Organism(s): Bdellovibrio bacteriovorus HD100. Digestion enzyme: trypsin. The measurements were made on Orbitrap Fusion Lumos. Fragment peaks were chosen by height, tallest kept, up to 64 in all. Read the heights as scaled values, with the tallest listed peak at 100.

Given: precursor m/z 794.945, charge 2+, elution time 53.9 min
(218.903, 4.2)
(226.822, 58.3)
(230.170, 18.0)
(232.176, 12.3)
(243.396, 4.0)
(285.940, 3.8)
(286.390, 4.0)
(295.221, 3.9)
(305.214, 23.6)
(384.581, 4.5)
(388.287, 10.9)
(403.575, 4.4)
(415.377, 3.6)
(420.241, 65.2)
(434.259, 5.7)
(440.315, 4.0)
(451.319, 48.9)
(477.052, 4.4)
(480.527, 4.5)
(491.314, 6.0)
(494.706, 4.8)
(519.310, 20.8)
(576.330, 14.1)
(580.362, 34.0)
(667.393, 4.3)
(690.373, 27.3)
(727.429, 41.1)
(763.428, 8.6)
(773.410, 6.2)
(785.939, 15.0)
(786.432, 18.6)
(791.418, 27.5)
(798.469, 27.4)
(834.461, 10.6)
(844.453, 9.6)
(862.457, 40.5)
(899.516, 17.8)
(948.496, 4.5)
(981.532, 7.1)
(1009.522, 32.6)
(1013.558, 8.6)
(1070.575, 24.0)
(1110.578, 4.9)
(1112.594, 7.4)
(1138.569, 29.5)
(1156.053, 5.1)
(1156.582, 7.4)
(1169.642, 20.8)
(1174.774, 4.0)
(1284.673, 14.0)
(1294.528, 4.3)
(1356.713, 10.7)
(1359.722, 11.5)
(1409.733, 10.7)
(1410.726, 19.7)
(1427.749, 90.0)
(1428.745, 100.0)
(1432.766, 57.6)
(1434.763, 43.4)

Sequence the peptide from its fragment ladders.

The neutral mass of the precursor (m/z 794.945, 2+) is 1587.875 Da.

y-ion ladder, read starting at the C-terminus, from H2O plus a proton (19.018):
y1 451.319: +432.301 = K(+304.21)
y2 580.362: +129.043 = E
y3 727.429: +147.067 = F
y4 798.469: +71.040 = A
y5 899.516: +101.047 = T
y6 1013.558: +114.042 = N
y7 1070.575: +57.017 = G
y8 1169.642: +99.067 = V
Spacing between the final y ion and MH+: 419.24 = D with the terminal +304.21

b series, N-terminal residue first, counted from a proton (1.007):
b1 420.241: +419.234 = D with the terminal +304.21
b2 519.310: +99.069 = V
b3 576.330: +57.020 = G
b4 690.373: +114.043 = N
b5 791.418: +101.045 = T
b6 862.457: +71.039 = A
b7 1009.522: +147.065 = F
b8 1138.569: +129.047 = E
What remains between the final b ion and the whole peptide (MH+, less water)? 432.30 = K(+304.21)

Matched to (+304.21)-DVGNTAFEK(+304.21), 1587.875 Da calc.

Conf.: 0.99
Matched peaks:
- 305.214: cleaved tag
- 420.241: b1
- 451.319: y1
- 491.314: a2
- 519.310: b2
- 576.330: b3
- 580.362: y2
- 690.373: b4
- 727.429: y3
- 763.428: a5
- 773.410: b5-H2O
- 785.939: p-H2O²⁺
- 786.432: p-NH3²⁺
- 791.418: b5
- 798.469: y4
- 834.461: a6
- 844.453: b6-H2O
- 862.457: b6
- 899.516: y5
- 981.532: a7
- 1009.522: b7
- 1013.558: y6
- 1070.575: y7
- 1110.578: a8
- 1138.569: b8
- 1169.642: y8